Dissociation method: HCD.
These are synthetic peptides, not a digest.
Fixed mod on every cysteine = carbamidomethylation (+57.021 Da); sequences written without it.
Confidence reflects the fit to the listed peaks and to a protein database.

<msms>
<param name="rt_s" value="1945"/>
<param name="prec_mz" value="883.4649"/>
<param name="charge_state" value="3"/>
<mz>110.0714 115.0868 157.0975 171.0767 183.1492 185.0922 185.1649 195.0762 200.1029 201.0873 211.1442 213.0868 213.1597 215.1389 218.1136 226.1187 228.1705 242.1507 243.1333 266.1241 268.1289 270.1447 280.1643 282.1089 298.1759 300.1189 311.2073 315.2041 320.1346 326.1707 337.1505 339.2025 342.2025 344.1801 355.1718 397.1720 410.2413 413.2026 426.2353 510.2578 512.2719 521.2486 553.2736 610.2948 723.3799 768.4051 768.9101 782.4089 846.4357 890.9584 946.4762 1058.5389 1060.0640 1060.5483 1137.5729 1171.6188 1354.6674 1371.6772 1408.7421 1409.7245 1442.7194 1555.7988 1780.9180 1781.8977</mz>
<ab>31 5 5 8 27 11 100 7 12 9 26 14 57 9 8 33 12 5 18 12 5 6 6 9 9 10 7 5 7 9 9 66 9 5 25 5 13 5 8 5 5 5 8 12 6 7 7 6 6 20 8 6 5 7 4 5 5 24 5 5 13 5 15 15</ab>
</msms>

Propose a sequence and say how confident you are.
VLETSPLQPQIAPHREELGPTHQA
P(correct): 99%
Lower-ranked matches: nothing close

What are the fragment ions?
  185.1649 a_2+
  339.2025 int(PLQ)
  213.1597 b_2+
  226.1187 int(QP)
  110.0714 imm. H
  183.1492 int(PL-CO)
  211.1442 int(PL)
  355.1718 y_3+
  1371.6772 y_12+
  890.9584 y_16++
  243.1333 int(LE)
  1780.9180 y_16+
  1442.7194 y_13+
  410.2413 int(PQIA)
  266.1241 int(HQ)
  200.1029 y_2-H2O+
  610.2948 y_6+
  185.0922 int(SP)
  326.1707 int(LET-H2O)
  342.2025 b_3+
  201.0873 y_2-NH3+
  298.1759 int(SPL)
  215.1389 int(LE-CO)
  946.4762 y_17-NH3++
  218.1136 y_2+
  426.2353 int(SPLQ)
  553.2736 y_5+
  280.1643 int(SPL-H2O)
  723.3799 y_7+
  1060.0640 y_19++
  242.1507 int(LQ)
  157.0975 int(SP-CO)
  512.2719 b_5-H2O+
  344.1801 int(LET)
  1555.7988 y_14+
  1137.5729 y_10+

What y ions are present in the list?
y2, y3, y5, y6, y7, y10, y12, y13, y14, y16 and y19.

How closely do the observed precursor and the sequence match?
The error is +0.4 ppm relative to the theoretical m/z of 883.4645.

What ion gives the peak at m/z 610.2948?
The identity of the m/z 610.2948 peak is y_6+: the last 6 residues (GPTHQA), charge 1+.